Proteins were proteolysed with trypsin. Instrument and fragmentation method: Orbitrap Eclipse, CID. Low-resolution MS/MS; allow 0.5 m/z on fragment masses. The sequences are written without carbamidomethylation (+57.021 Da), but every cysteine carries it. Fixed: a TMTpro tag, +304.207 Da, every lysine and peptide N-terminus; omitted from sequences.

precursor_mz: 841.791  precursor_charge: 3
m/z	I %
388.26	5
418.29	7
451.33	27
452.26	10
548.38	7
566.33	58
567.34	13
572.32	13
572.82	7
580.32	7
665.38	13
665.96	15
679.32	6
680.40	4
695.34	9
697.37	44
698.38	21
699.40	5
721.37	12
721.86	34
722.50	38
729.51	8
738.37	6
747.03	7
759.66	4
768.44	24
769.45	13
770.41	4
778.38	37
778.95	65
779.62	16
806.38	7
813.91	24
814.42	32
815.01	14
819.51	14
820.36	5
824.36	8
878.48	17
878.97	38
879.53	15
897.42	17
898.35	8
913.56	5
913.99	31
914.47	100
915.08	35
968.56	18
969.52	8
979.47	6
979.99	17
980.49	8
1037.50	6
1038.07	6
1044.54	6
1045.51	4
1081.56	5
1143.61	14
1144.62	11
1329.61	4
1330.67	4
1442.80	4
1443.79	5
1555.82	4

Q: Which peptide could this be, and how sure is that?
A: {"LSAQDPQVGELIAEAMDK": "99%"}

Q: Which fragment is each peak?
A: b1 418.29 | y1 451.33 | y1 isotope 452.26 | y2 566.33 | y2 isotope 567.34 | b8++ 572.32 | b10++ 665.38 | y3-H2O 679.32 | y3 697.37 | y3 isotope 698.38 | b11++ 721.86 | y4 768.44 | y4 isotope 769.45 | b12++ 778.38 | b13++ 814.42 | b5 819.51 | b5 isotope 820.36 | b14++ 878.97 | y5 897.42 | y5 isotope 898.35 | b15++ 914.47 | y6 968.56 | y6 isotope 969.52 | b16++ 979.99 | b17++ 1037.50 | b7 1044.54 | b7 isotope 1045.51 | y7 1081.56 | b8 1143.61 | b8 isotope 1144.62 | b10 1329.61 | b11 1442.80 | b12 1555.82

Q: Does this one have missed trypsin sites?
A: No missed cleavages.